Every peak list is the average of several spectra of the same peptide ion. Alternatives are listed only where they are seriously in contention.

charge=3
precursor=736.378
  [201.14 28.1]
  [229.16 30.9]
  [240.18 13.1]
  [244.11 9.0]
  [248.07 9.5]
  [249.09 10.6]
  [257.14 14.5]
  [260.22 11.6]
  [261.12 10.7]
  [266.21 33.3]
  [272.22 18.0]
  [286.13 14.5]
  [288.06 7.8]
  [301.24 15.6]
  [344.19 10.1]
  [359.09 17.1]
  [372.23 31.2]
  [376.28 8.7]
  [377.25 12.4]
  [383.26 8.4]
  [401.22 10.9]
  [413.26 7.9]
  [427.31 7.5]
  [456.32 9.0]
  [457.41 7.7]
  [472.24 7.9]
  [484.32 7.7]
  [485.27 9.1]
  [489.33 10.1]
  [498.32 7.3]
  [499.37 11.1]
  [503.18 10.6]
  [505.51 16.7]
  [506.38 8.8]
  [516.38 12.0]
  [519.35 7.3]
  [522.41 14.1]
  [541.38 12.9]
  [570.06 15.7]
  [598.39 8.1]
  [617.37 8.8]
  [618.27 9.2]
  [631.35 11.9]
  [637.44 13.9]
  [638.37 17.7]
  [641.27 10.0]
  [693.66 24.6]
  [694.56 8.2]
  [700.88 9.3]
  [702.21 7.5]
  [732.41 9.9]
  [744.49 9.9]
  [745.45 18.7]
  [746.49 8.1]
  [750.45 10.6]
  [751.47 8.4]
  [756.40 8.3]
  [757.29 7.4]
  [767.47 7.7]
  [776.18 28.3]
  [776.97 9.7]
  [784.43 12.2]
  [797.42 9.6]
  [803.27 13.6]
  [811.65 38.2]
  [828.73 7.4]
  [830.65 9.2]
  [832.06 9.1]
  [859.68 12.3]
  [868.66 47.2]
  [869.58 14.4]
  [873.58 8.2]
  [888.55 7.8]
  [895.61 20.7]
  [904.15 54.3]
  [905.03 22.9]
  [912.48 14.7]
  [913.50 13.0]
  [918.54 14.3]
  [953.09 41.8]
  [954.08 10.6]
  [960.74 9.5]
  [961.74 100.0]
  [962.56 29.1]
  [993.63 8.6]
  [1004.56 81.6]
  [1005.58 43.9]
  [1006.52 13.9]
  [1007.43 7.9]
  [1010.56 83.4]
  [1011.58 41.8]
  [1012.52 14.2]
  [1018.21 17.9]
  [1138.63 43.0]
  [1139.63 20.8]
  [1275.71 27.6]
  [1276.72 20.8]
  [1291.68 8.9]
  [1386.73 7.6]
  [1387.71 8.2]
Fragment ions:
y_2 266.21
y_4 522.41
y_5 637.44
y_6 750.45
y_8 1010.56
y_9 1138.63
y_9++ 570.06
y_10 1275.71
y_10++ 638.37
y_11++ 702.21
y_12++ 776.18
y_13++ 811.65
y_14++ 868.66
y_15++ 904.15
y_16++ 961.74
y_17++ 1018.21
b_3 286.13
b_4 401.22
b_5 472.24
y_3-NH3 377.25
y_6-H2O 732.41
y_11-NH3 1386.73
y_8 M+1 1011.58
y_9 M+1 1139.63
y_10 M+1 1276.72
y_11-NH3 M+1 1387.71
Suggested sequence: GDIDANAFQHKPYLDQQL[Label:13C(6)]K
ID confidence: secure
Lower-ranked matches: none found
Mods: a heavy SILAC label on L18 | Chemical formula: C92[13C]6H149N27O31 | Calculated mass: 2206.1114 Da | Share of listed intensity explained: 41% | Backbone bonds with an ion: 14 of 18 | Source protein: D-methionine-binding lipoprotein MetQ (metQ, P28635)

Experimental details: Origin (species): Escherichia coli. The data were collected using HCD fragmentation. The fragment scans are low resolution (about ±0.5 m/z).